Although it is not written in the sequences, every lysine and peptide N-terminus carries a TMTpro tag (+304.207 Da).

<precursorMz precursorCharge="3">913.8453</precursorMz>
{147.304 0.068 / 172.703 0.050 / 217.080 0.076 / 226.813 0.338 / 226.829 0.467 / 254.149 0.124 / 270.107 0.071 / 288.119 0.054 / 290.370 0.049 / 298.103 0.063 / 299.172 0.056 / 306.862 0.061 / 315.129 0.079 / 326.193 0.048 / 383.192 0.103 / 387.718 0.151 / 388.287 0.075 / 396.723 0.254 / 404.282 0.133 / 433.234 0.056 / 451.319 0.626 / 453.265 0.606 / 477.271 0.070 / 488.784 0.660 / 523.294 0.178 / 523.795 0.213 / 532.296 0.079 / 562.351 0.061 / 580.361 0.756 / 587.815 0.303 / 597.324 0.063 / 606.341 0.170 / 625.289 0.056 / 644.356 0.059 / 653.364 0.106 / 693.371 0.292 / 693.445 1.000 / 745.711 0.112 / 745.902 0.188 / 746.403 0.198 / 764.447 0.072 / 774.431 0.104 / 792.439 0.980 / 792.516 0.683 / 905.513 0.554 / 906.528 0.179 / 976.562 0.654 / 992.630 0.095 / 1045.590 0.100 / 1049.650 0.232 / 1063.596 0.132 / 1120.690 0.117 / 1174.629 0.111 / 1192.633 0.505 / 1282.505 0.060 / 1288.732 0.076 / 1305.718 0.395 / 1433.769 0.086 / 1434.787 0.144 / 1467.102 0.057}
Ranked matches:
* VSDSVLASEIQGEAGSLVIEK, probability 0.99
Modified residues: only the fixed ones
Molecular formula: C107[13C]14H205N25[15N]4O41
Theoretical neutral mass: 2738.5199 Da
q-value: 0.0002
Peak labels: 693.445 [y3] | 792.439 [b5] | 580.361 [y2] | 792.516 [y4] | 976.562 [b7] | 451.319 [y1] | 1192.633 [b9] | 1305.718 [b10] | 693.371 [b4] | 1049.650 [y7] | 606.341 [b3] | 404.282 [b1] | 1063.596 [b8] | 1120.690 [y8] | 1174.629 [b9-H2O] | 774.431 [b5-H2O] | 1045.590 [b8-H2O] | 992.630 [y6] | 1433.769 [b11] | 315.129 [internal-QGE] | 1288.732 [y10-H2O] | 217.080 [internal-SE] | 764.447 [a5] | 270.107 [internal-ASE-H2O] | 562.351 [y2-H2O] | 299.172 [internal-IQG] | 288.119 [internal-ASE]

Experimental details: Proteins were cut into peptides with trypsin. The data come from Orbitrap Fusion Lumos.